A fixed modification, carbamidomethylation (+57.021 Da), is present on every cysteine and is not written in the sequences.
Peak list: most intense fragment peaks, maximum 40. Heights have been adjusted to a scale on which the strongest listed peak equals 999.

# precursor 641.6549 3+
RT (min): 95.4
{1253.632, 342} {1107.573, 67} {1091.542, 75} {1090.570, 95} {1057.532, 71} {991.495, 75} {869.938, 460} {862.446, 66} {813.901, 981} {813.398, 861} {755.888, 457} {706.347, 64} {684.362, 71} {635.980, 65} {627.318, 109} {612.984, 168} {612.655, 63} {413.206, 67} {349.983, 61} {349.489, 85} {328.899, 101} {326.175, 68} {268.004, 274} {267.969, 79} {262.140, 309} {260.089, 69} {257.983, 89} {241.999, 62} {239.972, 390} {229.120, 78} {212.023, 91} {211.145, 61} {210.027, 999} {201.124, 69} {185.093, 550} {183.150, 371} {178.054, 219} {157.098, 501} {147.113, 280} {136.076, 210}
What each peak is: 813.901 [y14++ M+1]; 813.398 [y14++]; 185.093 [b2]; 157.098 [a2]; 869.938 [y15++]; 755.888 [y13++]; 183.150 [int. PI-CO]; 1253.632 [y10]; 262.140 [y2]; 147.113 [y1]; 136.076 [immonium Y]; 627.318 [y10++]; 1090.570 [y9]; 229.120 [int. ID]; 991.495 [y8]; 260.089 [int. DGS]; 201.124 [int. SI]; 326.175 [int. PID]; 413.206 [b4]; 862.446 [y7]; 635.980 [prec-NH3+++]; 706.347 [y6]; 211.145 [int. PI]
Sequence: SPIDGSIYVERPFAEDK (prob. 99%)
Modifications: none
Theoretical neutral mass: 1921.9422 Da
Neutral mass: 1921.943 Da
Residues the ladder does not order: S1-P2, G5-I7, P12-E15

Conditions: Digestion enzyme: trypsin. Acquired on Q Exactive.